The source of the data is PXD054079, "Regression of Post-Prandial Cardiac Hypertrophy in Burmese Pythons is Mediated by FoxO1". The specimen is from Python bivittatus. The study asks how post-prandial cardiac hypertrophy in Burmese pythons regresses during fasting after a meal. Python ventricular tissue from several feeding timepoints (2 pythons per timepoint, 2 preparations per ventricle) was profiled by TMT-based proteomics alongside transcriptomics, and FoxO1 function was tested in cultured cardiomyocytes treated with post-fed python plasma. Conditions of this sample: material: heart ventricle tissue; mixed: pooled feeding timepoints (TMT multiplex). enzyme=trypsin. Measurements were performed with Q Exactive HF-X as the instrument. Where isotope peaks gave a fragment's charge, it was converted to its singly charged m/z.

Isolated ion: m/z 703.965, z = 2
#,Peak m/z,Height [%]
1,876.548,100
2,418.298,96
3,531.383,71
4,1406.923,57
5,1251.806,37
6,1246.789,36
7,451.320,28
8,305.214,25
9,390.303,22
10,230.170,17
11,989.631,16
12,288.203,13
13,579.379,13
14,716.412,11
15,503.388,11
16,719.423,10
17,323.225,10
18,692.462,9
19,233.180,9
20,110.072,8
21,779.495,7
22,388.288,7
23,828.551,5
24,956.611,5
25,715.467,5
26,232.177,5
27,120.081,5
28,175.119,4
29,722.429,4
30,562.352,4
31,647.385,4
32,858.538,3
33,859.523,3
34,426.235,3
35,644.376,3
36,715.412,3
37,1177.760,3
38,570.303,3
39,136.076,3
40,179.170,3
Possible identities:
1. (tmtpro)-LIPSLQK(tmtpro), probability 80%
2. (tmtpro)-ILPSLQK(tmtpro), probability 10%
3. (tmtpro)-LLPSIQK(tmtpro), probability 10%
The sequence fits with Ile and with Leu.
Measured neutral mass: 1405.915 Da
Interpreted peaks, taking the likeliest candidate: 451.320: y1; 579.379: y2; 692.462: y3; 779.495: y4; 876.548: y5; 989.631: y6; 418.298: b1; 531.383: b2; 715.467: b4; 828.551: b5; 956.611: b6; 562.352: y2-17; 858.538: y5-18; 859.523: y5-17; 390.303: a1; 503.388: a2; 1406.923: p; 426.235: int PSLQ; 305.214: cleaved tag